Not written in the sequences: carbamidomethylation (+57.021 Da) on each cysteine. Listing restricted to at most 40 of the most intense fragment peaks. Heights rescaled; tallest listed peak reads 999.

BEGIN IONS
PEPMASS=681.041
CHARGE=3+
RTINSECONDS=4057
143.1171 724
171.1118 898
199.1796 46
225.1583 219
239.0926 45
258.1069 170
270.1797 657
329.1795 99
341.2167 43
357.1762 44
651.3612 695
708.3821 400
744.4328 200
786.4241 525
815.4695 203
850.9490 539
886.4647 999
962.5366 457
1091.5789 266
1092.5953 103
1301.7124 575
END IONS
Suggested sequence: GLVAEGVNPLEFAAEQLRK, 0.99
Mods: none
Theoretical neutral mass: 2040.1004 Da
Share of listed intensity explained: 94%
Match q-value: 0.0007
Measured neutral mass: 2040.101 Da
Matched peaks: 143.1171: a2 | 171.1118: b2 | 258.1069: internal EQ | 270.1797: b3 | 341.2167: b4 | 357.1762: internal VAEG | 651.3612: y11(2+) | 708.3821: y12(2+) | 744.4328: y6 | 786.4241: y14(2+) | 815.4695: y7 | 850.9490: y15(2+) | 886.4647: y16(2+) | 962.5366: y8 | 1091.5789: y9 | 1301.7124: y11

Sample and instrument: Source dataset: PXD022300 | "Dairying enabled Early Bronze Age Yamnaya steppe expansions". The sample: organism: Homo sapiens; material: dental calculus (ancient). The proteins underwent trypsin digestion. Instrument for these spectra: Q Exactive HF.